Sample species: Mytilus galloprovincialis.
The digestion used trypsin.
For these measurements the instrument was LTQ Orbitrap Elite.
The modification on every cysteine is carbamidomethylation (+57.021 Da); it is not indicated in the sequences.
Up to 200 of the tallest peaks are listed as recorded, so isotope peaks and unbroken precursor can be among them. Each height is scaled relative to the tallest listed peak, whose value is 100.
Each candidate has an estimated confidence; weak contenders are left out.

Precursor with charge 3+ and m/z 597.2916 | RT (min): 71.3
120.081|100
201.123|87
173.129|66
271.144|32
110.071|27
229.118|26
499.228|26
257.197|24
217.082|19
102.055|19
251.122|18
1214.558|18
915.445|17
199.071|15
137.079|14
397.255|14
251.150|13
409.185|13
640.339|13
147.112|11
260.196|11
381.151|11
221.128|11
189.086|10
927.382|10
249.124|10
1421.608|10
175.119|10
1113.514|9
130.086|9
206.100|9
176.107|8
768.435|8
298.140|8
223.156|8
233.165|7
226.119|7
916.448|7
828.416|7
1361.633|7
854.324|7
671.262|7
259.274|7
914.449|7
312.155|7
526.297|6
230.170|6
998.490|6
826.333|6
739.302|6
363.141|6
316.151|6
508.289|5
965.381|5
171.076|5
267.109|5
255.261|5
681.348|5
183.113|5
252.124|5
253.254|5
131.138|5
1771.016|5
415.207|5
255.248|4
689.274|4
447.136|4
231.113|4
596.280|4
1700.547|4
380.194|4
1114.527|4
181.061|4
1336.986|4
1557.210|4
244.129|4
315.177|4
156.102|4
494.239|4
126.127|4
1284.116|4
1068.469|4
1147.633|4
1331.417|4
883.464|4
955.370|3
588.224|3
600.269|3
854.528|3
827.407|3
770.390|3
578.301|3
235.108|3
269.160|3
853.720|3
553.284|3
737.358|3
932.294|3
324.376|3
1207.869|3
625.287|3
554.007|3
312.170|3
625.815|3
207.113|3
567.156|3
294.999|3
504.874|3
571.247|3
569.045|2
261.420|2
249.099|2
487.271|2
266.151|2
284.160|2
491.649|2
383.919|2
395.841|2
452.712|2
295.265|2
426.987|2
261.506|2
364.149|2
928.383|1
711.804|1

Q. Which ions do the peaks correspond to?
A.
102.055: imm. E
110.071: imm. H
120.081: imm. F
130.086: y1-NH3
147.112: y1
201.123: a2
229.118: b2
260.196: y2
298.140: b3-H2O
316.151: b3
363.141: internal NEH-H2O
364.149: internal FTD
380.194: internal EHL
381.151: internal NEH
397.255: y3
447.136: internal TDDD
494.239: internal NEHL
508.289: y4-H2O
526.297: y4
640.339: y5
768.435: y6
883.464: y7
998.490: y8
1113.514: y9
1114.527: y9 isotope
1214.558: y10
1361.633: y11

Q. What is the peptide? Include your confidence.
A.
1. VESLFTDDDKNEHLK - near certain, 99%

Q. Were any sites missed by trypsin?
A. The enzyme failed to cut after K10, giving a count of 1.

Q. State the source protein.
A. Rho GDP-dissociation inhibitor (MGAL_10B079793, A0A8B6HLV6), residues 212 to 226; number of other genes with the same peptide: 2.

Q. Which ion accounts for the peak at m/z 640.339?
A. For m/z 640.339, the assignment is y5: the last 5 residues (NEHLK), charge 1+.

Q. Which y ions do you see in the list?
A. y1, y2, y3, y4, y5, y6, y7, y8, y9, y10 and y11.